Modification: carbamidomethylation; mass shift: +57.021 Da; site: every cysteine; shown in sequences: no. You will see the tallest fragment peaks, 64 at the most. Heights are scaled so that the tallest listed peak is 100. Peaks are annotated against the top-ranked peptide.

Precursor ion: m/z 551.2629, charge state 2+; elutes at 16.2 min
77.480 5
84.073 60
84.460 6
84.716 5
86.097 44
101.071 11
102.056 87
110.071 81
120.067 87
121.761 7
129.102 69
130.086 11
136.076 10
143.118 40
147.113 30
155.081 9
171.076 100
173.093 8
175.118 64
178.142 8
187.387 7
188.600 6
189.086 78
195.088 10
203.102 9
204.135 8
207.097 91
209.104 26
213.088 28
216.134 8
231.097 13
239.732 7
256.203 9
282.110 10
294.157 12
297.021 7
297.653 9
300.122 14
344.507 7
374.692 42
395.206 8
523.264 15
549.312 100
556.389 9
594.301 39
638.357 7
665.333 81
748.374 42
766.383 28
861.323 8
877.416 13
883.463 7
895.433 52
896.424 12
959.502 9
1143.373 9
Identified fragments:
101.071 Imm-Q
102.056 y1-H2O
110.071 Imm-H
120.067 y1
155.081 internal AT-H2O
173.093 internal AT
189.086 y2-H2O
195.088 b2
203.102 internal TE-CO
207.097 y2
213.088 internal TE-H2O
231.097 internal TE
294.157 b3
297.653 b6++
374.692 b8-H2O++
395.206 b4
523.264 b5
594.301 b6
665.333 b7
748.374 b8-H2O
766.383 b8
877.416 b9-H2O
895.433 b9
Match: HGVTQAATEST [99%]
PTMs: none
Precursor mass error: +1.3 ppm
Share of listed intensity explained: 54%
Backbone bonds with an ion: 9 of 10
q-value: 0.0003
Source protein: Proteasome subunit alpha type (GSMUA_31660.1, A0A804JYQ0)
Precursor neutral mass: 1100.511 Da

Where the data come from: Origin (species): Musa AAB Group. Fruit pulp proteomes of two plantain banana cultivars were followed from bunch emergence to maturity to study starch and sugar synthesis and breakdown. Five plants per cultivar were sampled repeatedly, one fruit per plant, at successive weeks after bunch emergence (6 to 12 weeks analysed by proteomics), combined with metabolite quantification and flux modelling. Recorded for this sample: material: fruit pulp; extract: phenol extraction, ammonium acetate precipitation, tryptic digest. Digestion: trypsin. Source instrument: Q Exactive.